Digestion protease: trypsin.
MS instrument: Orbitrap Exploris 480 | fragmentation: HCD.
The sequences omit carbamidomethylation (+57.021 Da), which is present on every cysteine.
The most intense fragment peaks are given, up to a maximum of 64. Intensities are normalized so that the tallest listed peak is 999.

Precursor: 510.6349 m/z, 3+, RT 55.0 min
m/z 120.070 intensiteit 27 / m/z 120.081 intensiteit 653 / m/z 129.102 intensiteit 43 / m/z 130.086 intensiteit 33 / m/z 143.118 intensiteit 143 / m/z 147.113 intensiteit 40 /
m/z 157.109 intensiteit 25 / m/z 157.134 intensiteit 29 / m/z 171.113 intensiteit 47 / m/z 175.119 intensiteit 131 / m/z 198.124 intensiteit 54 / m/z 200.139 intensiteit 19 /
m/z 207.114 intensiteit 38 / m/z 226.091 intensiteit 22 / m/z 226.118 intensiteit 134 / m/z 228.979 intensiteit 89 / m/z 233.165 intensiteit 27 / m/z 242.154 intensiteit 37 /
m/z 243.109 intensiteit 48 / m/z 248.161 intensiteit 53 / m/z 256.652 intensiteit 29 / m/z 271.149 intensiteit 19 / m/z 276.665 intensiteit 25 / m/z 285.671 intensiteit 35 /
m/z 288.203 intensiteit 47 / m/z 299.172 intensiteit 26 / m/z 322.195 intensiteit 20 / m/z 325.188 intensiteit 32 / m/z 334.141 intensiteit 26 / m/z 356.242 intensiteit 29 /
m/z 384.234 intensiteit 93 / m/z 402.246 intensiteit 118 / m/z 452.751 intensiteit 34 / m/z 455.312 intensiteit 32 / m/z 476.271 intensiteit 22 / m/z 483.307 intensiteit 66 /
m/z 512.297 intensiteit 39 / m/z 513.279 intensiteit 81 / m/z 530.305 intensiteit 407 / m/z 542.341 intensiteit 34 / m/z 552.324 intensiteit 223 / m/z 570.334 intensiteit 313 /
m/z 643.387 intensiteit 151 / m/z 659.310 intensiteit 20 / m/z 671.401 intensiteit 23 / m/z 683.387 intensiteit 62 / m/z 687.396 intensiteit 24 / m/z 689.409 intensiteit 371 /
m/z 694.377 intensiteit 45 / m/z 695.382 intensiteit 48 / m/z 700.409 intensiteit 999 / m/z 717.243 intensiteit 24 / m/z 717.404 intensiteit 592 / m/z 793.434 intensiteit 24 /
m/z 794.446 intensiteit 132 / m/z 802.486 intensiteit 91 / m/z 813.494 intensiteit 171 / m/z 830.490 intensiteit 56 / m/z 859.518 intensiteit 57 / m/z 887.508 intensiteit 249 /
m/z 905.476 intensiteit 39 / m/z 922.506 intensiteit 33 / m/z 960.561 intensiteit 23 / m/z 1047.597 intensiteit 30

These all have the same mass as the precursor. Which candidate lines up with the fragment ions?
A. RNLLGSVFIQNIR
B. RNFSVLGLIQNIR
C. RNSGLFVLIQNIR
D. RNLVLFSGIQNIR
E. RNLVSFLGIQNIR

RNLVSFLGIQNIR, listed as E. Matches (b and y ions) = 10 for A, 11 for B, 9 for C, 15 for D and 20 for E.

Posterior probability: 0.99
Peak identities: 175.119: y1 | 288.203: y2 | 402.246: y3 | 530.305: y4 | 643.387: y5 | 322.195: y5^2 | 700.409: y6 | 813.494: y7 | 960.561: y8 | 1047.597: y9 | 687.396: y12^2 | 271.149: b2 | 384.234: b3 | 483.307: b4 | 242.154: b4^2 | 570.334: b5 | 285.671: b5^2 | 717.404: b6 | 830.490: b7 | 887.508: b8 | 157.109: y1-H2O | 512.297: y4-H2O | 513.279: y4-NH3 | 683.387: y6-NH3 | 552.324: b5-H2O | 276.665: b5-H2O^2 | 356.242: a3 | 455.312: a4 | 542.341: a5 | 689.409: a6 | 859.518: a8 | 143.118: LG-CO internal | 171.113: LG internal | 243.109: QN internal | 299.172: GIQ internal | 120.081: immonium F